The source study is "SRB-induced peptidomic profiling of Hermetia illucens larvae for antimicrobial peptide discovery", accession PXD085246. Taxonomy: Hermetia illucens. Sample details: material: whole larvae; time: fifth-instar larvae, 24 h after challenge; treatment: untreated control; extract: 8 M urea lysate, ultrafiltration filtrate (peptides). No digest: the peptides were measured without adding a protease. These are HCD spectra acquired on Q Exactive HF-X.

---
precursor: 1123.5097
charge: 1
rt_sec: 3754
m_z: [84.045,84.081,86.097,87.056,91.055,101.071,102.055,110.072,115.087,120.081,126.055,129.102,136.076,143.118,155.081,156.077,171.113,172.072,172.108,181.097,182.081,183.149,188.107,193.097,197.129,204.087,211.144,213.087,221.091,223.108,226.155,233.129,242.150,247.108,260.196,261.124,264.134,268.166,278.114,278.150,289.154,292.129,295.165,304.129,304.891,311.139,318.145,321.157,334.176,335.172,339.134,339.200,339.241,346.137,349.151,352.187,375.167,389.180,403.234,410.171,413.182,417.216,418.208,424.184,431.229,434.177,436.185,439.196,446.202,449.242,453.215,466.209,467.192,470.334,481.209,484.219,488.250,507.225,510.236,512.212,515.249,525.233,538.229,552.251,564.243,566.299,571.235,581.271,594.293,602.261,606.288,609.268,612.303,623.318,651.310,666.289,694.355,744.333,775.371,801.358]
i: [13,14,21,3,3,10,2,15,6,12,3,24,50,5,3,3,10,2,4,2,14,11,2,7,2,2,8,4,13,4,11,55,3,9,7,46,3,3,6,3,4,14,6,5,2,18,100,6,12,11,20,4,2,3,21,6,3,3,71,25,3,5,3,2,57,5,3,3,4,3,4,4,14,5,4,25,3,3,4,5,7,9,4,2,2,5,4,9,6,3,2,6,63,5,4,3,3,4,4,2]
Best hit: GYAGYPYGLY (near certain, 99%)
Explained intensity: 43%
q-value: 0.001
Neutral mass: 1122.502 Da
Residues the ladder does not order: G1-Y2
Peaks accounted for: {"318.15": "internal GYP", "612.30": "y5", "431.23": "internal PYGL", "136.08": "imm(Y)", "484.22": "a5", "349.15": "b4", "86.10": "imm(L/I)", "292.13": "b3", "182.08": "y1", "221.09": "b2", "334.18": "y3-H2O", "581.27": "a6", "193.10": "a2", "515.25": "y4", "321.16": "a4", "295.17": "y2", "609.27": "b6", "352.19": "y3", "512.21": "b5", "481.21": "internal GYPY", "775.37": "y6", "264.13": "a3", "389.18": "internal AGYP", "424.18": "internal YPY"}